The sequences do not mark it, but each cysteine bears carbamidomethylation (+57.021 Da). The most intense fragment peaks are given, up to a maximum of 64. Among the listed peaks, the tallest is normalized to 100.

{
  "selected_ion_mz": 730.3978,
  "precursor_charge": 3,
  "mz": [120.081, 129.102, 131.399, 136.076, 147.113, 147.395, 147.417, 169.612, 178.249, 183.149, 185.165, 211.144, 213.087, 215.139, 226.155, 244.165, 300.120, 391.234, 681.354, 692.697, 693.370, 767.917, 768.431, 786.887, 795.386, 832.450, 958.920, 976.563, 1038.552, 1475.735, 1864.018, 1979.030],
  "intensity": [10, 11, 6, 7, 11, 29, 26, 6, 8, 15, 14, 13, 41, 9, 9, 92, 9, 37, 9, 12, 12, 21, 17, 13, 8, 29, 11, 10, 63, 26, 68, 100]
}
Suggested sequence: LPDSIEPRPIPMQNPIFPK, highly likely, 90%
Modified residues: none | Chemical formula: C101H161N25O27S | Monoisotopic mass: 2188.1714 Da | Precursor mass error: +0.1 ppm | Explained intensity: 68% | Protein match: Arginine-glutamic acid dipeptide repeats protein (LOC113502148, A0A7E5WF69) | Taxon: Trichoplusia ni
Peaks accounted for:
ion	m/z
y17+	1979.03
y2+	244.17
y16+	1864.02
y18++	1038.55
int PD	213.09
y3+	391.23
y14++	832.45
a2+	183.15
b2+	211.14
y1-H2O+	129.10
y1+	147.11
imm. F	120.08
y2-H2O+	226.16
int PDS	300.12

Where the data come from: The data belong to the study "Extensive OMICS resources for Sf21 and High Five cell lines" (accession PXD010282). Species listed for the study: Spodoptera frugiperda and Trichoplusia ni. Sample conditions: strain: High Five; material: cells; extract: tryptic peptides, high pH reversed-phase prefractionated; method: MaxQuant Andromeda peak list, HCD FTMS. Enzyme: trypsin. Fragments with a clear isotope pattern were recalculated as singly charged ions.